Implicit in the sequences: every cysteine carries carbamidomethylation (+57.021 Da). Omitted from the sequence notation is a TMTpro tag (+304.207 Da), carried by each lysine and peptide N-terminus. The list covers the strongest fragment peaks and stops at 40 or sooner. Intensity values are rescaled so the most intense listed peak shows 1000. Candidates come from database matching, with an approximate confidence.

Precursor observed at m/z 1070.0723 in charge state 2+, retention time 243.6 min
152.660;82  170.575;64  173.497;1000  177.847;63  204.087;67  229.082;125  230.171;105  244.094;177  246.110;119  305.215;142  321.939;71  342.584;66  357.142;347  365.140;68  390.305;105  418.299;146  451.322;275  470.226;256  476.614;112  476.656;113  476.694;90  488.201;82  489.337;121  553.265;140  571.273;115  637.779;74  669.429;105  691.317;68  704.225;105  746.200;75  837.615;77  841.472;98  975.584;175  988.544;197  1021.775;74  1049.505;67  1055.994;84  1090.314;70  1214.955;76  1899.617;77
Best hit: LANQAADYFGDAFK
Assignment confidence: 90%
PTMs: only the fixed ones
Molecular formula: C86[13C]14H149N19[15N]4O28
Theoretical neutral mass: 2138.1293 Da
Share of listed intensity explained: 22%
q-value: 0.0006
From protein: Programmed cell death 6-interacting protein (Pdcd6ip, Q9WU78)
Neutral mass: 2138.130 Da
Residues the ladder does not order: N3-D7, Y8-F9, G10-D11, A12-F13
Peaks accounted for: 305.215 -> tag ion, 390.305 -> a1, 418.299 -> b1, 451.322 -> y1, 489.337 -> b2, 669.429 -> y3, 841.472 -> y5, 988.544 -> b7

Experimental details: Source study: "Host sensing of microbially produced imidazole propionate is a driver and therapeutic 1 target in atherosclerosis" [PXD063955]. Taxonomy: Mus musculus. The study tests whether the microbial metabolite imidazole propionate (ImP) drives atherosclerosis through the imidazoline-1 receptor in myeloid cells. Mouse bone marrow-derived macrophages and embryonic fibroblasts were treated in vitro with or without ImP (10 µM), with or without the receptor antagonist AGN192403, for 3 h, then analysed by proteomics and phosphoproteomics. Peptides were produced with trypsin as the protease. The measurements used Orbitrap Fusion as the mass spectrometer and HCD for fragmentation.